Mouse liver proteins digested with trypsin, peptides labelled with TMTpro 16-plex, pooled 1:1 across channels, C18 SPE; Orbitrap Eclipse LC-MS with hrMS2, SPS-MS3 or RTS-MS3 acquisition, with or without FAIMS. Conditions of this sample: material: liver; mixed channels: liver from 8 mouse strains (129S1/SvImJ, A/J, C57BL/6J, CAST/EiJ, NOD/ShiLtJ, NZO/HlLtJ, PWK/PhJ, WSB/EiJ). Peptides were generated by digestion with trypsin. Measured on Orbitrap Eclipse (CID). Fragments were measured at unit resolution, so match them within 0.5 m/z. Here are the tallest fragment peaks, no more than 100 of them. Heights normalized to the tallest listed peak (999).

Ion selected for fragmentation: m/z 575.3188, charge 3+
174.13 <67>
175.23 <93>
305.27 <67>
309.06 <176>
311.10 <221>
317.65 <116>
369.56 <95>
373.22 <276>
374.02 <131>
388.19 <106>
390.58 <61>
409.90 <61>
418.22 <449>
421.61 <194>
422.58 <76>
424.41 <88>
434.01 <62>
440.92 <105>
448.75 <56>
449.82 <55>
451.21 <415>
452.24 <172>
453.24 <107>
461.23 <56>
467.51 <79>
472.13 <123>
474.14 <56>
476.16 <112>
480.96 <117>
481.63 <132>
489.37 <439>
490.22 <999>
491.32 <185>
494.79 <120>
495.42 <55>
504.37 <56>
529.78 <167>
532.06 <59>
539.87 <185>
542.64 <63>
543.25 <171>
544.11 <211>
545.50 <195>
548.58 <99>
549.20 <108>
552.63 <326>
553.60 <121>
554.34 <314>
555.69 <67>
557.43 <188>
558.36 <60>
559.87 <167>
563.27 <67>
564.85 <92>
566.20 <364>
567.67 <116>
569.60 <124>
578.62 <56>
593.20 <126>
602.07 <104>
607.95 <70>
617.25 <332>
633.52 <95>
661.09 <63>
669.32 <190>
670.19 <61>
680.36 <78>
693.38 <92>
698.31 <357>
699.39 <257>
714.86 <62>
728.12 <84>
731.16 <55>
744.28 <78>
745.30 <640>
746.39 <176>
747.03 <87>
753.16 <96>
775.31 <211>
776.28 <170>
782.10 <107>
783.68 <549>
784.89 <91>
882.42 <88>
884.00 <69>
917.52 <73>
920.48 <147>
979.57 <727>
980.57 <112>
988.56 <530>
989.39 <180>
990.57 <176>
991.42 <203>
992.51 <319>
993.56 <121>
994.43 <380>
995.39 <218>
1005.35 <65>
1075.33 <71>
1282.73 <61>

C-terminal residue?
That is arginine (R).

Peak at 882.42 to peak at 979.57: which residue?
It works out to 97.15, which fits proline (P) (residue mass 97.05).

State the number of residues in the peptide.
12 amino acid residues.

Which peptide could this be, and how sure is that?
  [+304.2071]-IAQQPVNEVEHR (prob. 99%)

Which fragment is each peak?
175.23: y(1) | 418.22: b(1) | 461.23: a(2) | 489.37: b(2) | 490.22: y(8)++ | 554.34: y(9)++ | 569.60: prec-H2O+++ | 593.20: b(8)++ | 617.25: b(3) | 633.52: b(9)-H2O++ | 669.32: y(5) | 670.19: y(5) M+1 | 745.30: b(4) | 746.39: b(4) M+1 | 775.31: b(11)++ | 882.42: y(7) | 979.57: y(8) | 980.57: y(8) M+1

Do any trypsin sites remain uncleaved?
Missed cleavages: none.